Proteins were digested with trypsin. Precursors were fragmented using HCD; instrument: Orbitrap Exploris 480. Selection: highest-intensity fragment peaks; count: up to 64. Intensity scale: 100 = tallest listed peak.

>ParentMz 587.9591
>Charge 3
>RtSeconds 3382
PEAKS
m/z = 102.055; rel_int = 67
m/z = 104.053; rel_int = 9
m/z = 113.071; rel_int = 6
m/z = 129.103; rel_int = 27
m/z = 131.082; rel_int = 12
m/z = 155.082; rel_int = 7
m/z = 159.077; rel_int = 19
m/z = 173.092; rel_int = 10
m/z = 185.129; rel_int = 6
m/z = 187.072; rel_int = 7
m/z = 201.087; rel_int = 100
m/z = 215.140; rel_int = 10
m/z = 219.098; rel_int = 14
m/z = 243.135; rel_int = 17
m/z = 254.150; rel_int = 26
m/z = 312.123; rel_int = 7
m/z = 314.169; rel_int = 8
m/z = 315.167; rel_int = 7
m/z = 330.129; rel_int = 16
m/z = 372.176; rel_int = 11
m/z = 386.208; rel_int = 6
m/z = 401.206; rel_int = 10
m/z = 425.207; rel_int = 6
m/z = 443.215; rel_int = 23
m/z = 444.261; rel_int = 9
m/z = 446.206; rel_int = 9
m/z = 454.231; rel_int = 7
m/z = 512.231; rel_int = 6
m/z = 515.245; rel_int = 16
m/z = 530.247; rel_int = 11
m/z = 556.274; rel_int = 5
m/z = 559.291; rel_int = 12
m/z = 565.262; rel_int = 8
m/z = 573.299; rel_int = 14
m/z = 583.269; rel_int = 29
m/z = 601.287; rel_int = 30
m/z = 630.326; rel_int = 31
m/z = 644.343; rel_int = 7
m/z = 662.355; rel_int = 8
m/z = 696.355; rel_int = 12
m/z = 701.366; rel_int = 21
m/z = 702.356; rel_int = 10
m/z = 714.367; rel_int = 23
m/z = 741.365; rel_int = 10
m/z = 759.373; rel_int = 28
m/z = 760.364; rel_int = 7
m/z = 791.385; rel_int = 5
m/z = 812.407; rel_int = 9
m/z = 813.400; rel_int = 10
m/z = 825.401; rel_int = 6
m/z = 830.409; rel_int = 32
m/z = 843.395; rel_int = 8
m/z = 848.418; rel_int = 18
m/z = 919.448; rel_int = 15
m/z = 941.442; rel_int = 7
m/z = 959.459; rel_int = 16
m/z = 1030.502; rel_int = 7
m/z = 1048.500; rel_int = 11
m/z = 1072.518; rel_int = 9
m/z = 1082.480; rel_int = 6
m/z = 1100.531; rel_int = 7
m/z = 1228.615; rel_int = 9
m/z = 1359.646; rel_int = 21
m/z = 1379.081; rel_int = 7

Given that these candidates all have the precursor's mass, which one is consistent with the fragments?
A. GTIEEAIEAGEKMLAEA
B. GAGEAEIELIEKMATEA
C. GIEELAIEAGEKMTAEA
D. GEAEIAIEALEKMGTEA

Selected: A, GTIEEAIEAGEKMLAEA. Counting the matched b and y ions gives 14 for A, 1 for B, 1 for C and 3 for D.

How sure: 0.99
Marked peaks: {"102.055": "imm. E", "104.053": "imm. M", "131.082": "a2", "159.077": "b2", "185.129": "internal AI", "187.072": "internal GE", "201.087": "y2-H2O", "215.140": "internal TI", "219.098": "y2", "243.135": "internal IE", "254.150": "b3-H2O", "312.123": "internal EEA-H2O", "314.169": "internal EAI", "315.167": "internal GEK", "330.129": "internal EEA", "372.176": "internal IEE", "401.206": "b4", "443.215": "internal IEEA", "446.206": "internal GEKM", "512.231": "b5-H2O", "530.247": "b5", "583.269": "b6-H2O", "601.287": "b6", "644.343": "y6-H2O", "662.355": "y6", "696.355": "b7-H2O", "714.367": "b7", "791.385": "y7", "825.401": "b8-H2O", "830.409": "y8-H2O", "848.418": "y8", "919.448": "y9", "1030.502": "y10-H2O", "1048.500": "y10", "1072.518": "a11", "1100.531": "b11", "1228.615": "b12", "1359.646": "b13"}